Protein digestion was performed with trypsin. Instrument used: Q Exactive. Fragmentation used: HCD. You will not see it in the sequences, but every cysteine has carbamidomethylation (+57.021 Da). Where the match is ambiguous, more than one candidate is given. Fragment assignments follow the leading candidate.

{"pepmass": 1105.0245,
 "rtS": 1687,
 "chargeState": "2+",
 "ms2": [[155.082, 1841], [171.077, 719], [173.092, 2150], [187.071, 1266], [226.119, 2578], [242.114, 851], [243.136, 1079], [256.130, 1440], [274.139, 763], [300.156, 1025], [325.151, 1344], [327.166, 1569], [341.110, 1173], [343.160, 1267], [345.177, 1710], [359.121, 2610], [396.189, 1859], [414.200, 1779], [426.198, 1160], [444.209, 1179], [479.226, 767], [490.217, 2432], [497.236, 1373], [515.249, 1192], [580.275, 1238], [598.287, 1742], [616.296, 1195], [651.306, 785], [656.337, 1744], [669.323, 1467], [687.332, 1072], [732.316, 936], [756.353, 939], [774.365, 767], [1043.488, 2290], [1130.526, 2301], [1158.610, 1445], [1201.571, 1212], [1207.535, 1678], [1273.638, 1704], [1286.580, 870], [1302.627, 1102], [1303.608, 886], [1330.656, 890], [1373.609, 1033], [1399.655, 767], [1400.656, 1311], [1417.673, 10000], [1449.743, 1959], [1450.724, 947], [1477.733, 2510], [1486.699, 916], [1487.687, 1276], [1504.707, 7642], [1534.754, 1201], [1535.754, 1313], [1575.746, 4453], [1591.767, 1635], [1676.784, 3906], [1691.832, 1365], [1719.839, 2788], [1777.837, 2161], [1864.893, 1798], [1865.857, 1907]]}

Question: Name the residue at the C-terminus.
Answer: The residue is leucine or isoleucine (L/I).

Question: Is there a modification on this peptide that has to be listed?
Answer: No, none.

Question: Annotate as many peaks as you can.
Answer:
y5: 490.217
y8: 732.316
y12: 1207.535
y14: 1417.673
y15: 1504.707
y16: 1575.746
y17: 1676.784
y18: 1777.837
b2: 173.092
b4: 345.177
b12: 1158.610
b13: 1273.638
b14: 1330.656
b15: 1477.733
b16: 1534.754
b17: 1591.767
b18: 1719.839
y2-H2O: 243.136
y3-H2O: 300.156
y13-NH3: 1303.608
y14-H2O: 1399.655
y14-NH3: 1400.656
y15-H2O: 1486.699
y15-NH3: 1487.687
b2-H2O: 155.082
b3-H2O: 226.119
b4-H2O: 327.166
b5-H2O: 414.200
b6-H2O: 515.249
b7-H2O: 616.296
b8-H2O: 687.332
b9-H2O: 774.365
a15: 1449.743
a18: 1691.832
internal-GE: 187.071
internal-ASP: 256.130
internal-TAT: 274.139
internal-DGGE: 359.121
b16 isotope: 1535.754

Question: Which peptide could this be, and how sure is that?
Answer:
1. ATATSTTASPLRDGFGGQDGGEL, 99%